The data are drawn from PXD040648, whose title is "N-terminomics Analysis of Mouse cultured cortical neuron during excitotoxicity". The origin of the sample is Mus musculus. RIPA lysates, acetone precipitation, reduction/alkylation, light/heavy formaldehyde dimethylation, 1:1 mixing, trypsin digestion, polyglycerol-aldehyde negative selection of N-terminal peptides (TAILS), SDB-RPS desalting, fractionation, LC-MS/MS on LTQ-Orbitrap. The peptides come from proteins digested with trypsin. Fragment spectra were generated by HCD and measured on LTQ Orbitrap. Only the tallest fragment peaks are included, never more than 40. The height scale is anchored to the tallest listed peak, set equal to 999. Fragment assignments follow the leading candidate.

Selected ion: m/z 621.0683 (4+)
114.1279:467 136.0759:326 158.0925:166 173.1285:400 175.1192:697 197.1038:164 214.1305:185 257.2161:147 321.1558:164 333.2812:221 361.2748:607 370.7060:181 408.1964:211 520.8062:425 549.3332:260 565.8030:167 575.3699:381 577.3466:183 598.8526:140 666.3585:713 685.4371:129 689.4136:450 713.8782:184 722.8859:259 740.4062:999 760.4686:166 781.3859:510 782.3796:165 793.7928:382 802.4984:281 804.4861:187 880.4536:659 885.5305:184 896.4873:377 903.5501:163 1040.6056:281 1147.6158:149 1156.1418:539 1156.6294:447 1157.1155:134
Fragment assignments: -
Top candidate: not identified
Observed mass: 2480.244 Da